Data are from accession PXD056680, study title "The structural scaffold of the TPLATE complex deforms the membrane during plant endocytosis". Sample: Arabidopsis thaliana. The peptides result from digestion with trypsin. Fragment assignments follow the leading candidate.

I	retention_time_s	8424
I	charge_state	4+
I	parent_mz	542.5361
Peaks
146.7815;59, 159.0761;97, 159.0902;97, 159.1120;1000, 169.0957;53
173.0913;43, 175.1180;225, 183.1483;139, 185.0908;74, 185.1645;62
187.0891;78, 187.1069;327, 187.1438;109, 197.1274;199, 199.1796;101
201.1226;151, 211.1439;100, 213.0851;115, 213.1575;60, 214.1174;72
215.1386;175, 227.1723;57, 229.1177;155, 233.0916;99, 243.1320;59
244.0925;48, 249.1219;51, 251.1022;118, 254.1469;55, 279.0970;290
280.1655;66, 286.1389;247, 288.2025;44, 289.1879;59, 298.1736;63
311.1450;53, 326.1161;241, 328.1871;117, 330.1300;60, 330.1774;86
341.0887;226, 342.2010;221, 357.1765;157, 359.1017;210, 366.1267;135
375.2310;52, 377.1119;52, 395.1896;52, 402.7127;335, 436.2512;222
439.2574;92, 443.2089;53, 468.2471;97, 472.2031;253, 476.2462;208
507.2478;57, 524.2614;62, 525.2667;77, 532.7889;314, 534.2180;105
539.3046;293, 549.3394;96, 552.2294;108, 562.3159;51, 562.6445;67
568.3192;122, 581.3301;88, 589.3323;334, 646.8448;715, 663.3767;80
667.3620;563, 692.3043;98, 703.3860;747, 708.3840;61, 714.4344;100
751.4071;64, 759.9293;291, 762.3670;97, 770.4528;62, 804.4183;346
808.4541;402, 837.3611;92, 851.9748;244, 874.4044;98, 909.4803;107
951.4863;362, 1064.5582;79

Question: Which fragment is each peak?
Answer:
y1	175.1180
y4	539.3046
y6	667.3620
y7	804.4183
y7^2+	402.7127
y8	951.4863
y8^2+	476.2462
y9	1064.5582
y9^2+	532.7889
y10^2+	589.3323
y11^2+	646.8448
y12^2+	703.3860
y13^2+	759.9293
y14^2+	808.4541
y15^2+	851.9748
y15^3+	568.3192
y16^2+	909.4803
b2	187.1069
b5	552.2294
b7	762.3670
y13-NH3^2+	751.4071
b2-H2O	169.0957
b5-H2O	534.2180
a2	159.1120
int PL-CO	183.1483
int SP	185.0908
int LL-CO	199.1796
int LD-CO	201.1226
int PL	211.1439
int LL	227.1723
int LD	229.1177
int YD-CO	251.1022
int YD	279.0970
int SPL-H2O	280.1655
int SPL	298.1736
int LLD	342.2010
int YDS	366.1267

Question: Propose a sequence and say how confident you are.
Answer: SVYDSPLLDLLFHGAQVHR
Assignment confidence: 0.99
Also possible: -

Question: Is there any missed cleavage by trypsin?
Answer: Zero missed sites.

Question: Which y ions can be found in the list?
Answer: y1, y4, y6, y7, y8, y9, y10, y11, y12, y13, y14, y15 and y16.